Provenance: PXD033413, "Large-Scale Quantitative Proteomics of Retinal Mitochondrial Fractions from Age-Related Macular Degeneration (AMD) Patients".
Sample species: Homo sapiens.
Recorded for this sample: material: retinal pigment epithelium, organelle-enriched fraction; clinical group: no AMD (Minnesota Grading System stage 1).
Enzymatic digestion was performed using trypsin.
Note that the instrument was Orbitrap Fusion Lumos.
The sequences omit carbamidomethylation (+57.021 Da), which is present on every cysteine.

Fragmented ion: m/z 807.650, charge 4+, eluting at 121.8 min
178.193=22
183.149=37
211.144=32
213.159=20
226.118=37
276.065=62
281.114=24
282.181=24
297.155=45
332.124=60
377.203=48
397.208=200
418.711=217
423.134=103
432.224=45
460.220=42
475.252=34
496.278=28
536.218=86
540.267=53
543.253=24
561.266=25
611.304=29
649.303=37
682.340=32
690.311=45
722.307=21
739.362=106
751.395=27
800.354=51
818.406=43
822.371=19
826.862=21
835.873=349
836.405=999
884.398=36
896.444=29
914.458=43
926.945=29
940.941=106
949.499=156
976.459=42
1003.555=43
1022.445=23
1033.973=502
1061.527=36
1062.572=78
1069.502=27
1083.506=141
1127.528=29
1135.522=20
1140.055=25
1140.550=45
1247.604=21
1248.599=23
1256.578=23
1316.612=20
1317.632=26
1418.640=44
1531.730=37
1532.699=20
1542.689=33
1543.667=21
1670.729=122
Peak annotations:
183.149	int. PI-CO
211.144	int. PI
213.159	int. VI
226.118	int. GAP
276.065	b(2)
282.181	int. API
297.155	int. PGAA
377.203	y(3)
397.208	int. PIAD
418.711	y(8)^2
423.134	b(3)
460.220	int. PGAAY
475.252	y(9)^2
496.278	int. PIADV
536.218	b(4)
540.267	y(4)
561.266	int. PGAAYT
611.304	y(5)
649.303	b(5)
682.340	y(6)
722.307	b(12)^2
739.362	y(7)
800.354	b(14)^2
818.406	y(8)-H2O
826.862	b(15)-H2O^2
835.873	b(15)^2
884.398	b(16)^2
940.941	b(17)^2
949.499	y(9)
976.459	b(18)^2
1033.973	b(19)^2
1083.506	b(20)^2
1140.055	b(21)^2
1140.550	b(21)^2 isotope
1542.689	b(13)
1670.729	b(15)
Suggested sequence: DCFIIYQGHHGDVGAPIADVILPGAAYTEK (confidence 99%)
Molecular formula: C146H219N37O44S | Theoretical neutral mass: 3226.5757 Da | Matched intensity: 62% | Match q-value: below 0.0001 | Taxon: Homo sapiens | Measured neutral mass: 3226.571 Da